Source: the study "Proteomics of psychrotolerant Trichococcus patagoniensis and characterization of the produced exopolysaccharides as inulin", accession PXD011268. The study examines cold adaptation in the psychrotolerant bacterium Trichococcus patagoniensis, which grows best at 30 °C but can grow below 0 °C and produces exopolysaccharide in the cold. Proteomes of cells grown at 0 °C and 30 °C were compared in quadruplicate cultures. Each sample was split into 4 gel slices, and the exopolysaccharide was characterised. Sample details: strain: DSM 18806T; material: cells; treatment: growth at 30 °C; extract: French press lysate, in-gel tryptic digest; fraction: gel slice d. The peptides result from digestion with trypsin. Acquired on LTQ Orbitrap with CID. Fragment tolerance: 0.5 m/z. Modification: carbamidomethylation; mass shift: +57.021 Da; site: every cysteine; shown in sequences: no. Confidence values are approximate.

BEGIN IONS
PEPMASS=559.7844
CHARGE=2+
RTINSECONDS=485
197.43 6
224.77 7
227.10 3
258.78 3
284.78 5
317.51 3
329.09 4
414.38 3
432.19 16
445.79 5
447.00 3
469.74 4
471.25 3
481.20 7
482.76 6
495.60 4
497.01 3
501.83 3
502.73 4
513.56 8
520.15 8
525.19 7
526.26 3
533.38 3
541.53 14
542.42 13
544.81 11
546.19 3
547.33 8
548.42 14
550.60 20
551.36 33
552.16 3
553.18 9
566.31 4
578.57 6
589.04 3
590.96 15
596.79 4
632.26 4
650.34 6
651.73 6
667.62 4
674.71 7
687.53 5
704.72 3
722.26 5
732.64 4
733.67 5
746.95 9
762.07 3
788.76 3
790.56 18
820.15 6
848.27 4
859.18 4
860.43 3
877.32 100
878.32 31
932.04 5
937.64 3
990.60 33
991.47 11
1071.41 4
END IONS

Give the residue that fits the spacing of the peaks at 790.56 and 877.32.
gap=86.76; residue=serine (S); residue mass=87.03

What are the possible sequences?
KISGTAECPR (99%)

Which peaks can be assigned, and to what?
y3 = 432.19, y5 = 632.26, y7 = 790.56, y8 = 877.32, y9 = 990.60, b7 = 687.53, y8-NH3 = 860.43, b6-NH3 = 541.53, parent-H2O 2+ = 550.60, y8 13C = 878.32, y9 13C = 991.47

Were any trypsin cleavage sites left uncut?
Total missed: 1 (after K1).

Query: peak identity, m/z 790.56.
What appears at m/z 790.56 is y7, namely the last 7 residues (GTAECPR), charge 1+.

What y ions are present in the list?
y3, y5, y7, y8 and y9.